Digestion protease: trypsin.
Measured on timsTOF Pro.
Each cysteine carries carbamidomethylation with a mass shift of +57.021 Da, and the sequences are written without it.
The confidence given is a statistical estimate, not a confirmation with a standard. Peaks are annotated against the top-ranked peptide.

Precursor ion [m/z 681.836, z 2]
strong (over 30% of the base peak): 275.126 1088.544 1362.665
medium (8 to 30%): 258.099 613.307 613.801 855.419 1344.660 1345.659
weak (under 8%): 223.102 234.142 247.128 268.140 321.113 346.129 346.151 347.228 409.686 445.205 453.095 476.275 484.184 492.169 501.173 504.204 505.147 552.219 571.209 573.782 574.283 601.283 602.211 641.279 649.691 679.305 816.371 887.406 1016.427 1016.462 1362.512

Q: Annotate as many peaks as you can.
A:
234.14	y2
347.23	y3
476.28	y4
1088.54	y10
613.31	y11(2+)
275.13	b2
816.37	b7
887.41	b8
1016.43	b9
247.13	a2
1362.67	parent

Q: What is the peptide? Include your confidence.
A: HHPEVTDAQ[+0.9840]ISK
Posterior probability: 99%

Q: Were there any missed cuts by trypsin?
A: The peptide contains none.